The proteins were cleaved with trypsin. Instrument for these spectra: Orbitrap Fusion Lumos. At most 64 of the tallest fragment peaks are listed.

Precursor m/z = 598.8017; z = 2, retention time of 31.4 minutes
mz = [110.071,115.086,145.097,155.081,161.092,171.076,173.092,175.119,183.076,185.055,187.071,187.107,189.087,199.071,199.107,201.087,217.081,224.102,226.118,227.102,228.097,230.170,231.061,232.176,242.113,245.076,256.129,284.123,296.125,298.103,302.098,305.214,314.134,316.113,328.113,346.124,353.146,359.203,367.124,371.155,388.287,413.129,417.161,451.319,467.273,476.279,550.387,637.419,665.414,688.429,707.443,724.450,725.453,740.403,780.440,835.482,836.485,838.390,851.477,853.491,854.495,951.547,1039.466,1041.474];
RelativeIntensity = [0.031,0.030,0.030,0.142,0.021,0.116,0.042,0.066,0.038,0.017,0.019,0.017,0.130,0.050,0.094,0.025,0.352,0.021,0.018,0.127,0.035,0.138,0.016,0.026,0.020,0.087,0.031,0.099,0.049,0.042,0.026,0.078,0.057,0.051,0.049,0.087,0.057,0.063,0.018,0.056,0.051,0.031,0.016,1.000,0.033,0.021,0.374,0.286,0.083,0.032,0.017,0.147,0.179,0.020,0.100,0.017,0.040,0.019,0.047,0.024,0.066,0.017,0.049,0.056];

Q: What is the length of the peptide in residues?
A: It contains 8 residues.

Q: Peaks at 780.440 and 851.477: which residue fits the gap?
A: Observed 71.037, residue mass 71.037, matched to alanine (A).

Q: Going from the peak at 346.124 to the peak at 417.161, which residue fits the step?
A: The observed gap, 71.037, agrees with the residue mass of alanine (A), 71.037.

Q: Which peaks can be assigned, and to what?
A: y1 = 451.319, y2 = 550.387, b2 = 217.081, a2 = 189.087, y4 = 780.440, b3 = 346.124, int. DE = 245.076, y3 = 665.414, cleaved tag = 305.214, int. DEA = 316.113, b2-H2O = 199.071, b3-H2O = 328.113, y5 = 851.477, int. EA-CO = 173.092, int. DEA-H2O = 298.103, int. EA-H2O = 183.076, int. ADD = 302.098, int. EA = 201.087, int. AD = 187.071, int. DD = 231.061, b4 = 417.161

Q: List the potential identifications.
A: TDEADDVK(tmtpro) - near certain, 99%

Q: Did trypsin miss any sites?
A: No.

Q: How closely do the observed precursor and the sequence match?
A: The calculated m/z is 598.8019, so the error is -0.4 ppm.